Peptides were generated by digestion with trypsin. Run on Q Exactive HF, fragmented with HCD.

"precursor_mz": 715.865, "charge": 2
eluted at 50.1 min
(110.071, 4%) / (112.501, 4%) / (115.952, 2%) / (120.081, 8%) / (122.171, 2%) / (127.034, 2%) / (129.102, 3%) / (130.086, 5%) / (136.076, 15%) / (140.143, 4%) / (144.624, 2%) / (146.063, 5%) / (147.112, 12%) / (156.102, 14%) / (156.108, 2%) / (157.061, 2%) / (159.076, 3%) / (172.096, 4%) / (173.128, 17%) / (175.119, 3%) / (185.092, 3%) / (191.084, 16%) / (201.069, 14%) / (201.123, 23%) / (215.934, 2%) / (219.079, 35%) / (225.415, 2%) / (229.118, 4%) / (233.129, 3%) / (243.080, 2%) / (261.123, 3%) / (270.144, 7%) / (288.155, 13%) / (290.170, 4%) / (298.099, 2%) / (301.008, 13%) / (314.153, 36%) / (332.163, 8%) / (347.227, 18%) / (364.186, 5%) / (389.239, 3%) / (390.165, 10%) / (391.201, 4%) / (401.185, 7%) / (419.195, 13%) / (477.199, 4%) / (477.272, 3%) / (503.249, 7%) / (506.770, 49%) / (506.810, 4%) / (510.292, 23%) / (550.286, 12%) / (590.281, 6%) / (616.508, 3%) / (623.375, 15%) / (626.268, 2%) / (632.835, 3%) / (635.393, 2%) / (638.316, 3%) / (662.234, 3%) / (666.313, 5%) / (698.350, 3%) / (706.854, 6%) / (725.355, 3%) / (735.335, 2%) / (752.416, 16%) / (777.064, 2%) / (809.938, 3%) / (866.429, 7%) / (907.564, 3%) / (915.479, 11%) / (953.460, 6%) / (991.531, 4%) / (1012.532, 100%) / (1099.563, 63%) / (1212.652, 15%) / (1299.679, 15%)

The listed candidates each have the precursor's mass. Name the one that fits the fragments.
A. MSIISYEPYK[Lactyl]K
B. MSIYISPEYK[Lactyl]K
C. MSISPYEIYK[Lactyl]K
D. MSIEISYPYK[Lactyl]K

Answer: C
Matching the b and y ions to the spectrum gives 9 for A, 9 for B, 15 for C and 9 for D.

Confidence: good
Marked peaks:
y7: 1012.53
y8: 1099.56
y7 2+: 506.77
b3-H2O: 314.15
b2: 219.08
internal SI: 201.12
y3: 510.29
y2: 347.23
internal SI-CO: 173.13
y5: 752.42
a2: 191.08
imm. Y: 136.08
y10: 1299.68
y9: 1212.65
y4: 623.38
b2-H2O: 201.07
internal SIS: 288.16
b4: 419.20
y1: 147.11
y8 2+: 550.29
y6: 915.48
internal PYE: 390.17
b3: 332.16
b4-H2O: 401.19
internal PYEI: 503.25
internal PYEIYK[Lactyl]: 866.43
internal SIS-H2O: 270.14
prec-H2O 2+: 706.85
y1-NH3: 130.09
internal YK[Lactyl]: 364.19
internal PYEIY: 666.31
internal SPYE: 477.20
a4: 391.20
internal PY: 261.12
y1-H2O: 129.10
internal PY-CO: 233.13
internal SP: 185.09
internal IYK[Lactyl]: 477.27